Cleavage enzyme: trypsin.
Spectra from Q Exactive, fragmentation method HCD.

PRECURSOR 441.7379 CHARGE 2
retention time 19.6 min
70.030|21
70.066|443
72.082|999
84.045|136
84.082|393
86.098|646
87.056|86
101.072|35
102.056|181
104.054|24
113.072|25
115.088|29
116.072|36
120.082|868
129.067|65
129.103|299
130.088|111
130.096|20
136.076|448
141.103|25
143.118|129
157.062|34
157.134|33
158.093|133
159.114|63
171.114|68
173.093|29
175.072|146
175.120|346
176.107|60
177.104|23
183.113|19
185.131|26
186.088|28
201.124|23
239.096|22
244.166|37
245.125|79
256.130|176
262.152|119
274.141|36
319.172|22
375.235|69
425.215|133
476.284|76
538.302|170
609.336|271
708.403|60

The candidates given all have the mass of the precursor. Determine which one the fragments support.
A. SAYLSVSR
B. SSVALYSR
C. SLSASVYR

B (SSVALYSR). b and y ions that find a matching peak: 2 for A, 8 for B and 2 for C.

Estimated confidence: high
Peak labels: 72.082: imm(V), 86.098: imm(L/I), 136.076: imm(Y), 143.118: int(VA-CO), 157.062: b2-H2O, 157.134: int(AL-CO), 158.093: y1-NH3, 171.114: int(VA), 175.072: b2, 175.120: y1, 185.131: int(AL), 245.125: y2-NH3, 256.130: b3-H2O, 262.152: y2, 274.141: b3, 425.215: y3, 538.302: y4, 609.336: y5, 708.403: y6